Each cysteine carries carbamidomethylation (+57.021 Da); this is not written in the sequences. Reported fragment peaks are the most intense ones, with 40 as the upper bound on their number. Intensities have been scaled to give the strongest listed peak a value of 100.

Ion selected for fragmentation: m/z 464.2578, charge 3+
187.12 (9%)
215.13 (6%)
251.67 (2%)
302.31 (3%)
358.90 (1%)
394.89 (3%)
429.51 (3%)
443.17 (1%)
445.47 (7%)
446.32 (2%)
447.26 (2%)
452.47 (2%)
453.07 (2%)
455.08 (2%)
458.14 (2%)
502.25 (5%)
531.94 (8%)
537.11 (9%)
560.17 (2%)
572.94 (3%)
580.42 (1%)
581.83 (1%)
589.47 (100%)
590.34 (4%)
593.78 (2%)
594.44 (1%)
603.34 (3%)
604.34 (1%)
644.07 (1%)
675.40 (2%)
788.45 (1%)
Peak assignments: 187.12 [b2], 445.47 [b8^2], 502.25 [y4]
Top hit: EGIFRANTELLK
Assignment confidence: 90%
Formula: C62H103N17O19
Monoisotopic mass: 1389.7616 Da
Explained intensity: 11%
Bond coverage: 2 of 11
From protein: SET domain-containing protein (A0A8W8ICC1)
Organism: Magallana gigas
Neutral mass: 1389.752 Da

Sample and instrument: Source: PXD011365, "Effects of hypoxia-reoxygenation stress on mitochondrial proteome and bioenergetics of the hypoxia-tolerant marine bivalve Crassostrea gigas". This sample is of Magallana gigas origin. Conditions of this sample: material: gill mitochondria; extract: phosphoprotein-enriched mitochondrial proteins. The proteins had been digested by trypsin. Fragment tolerance: 0.5 m/z.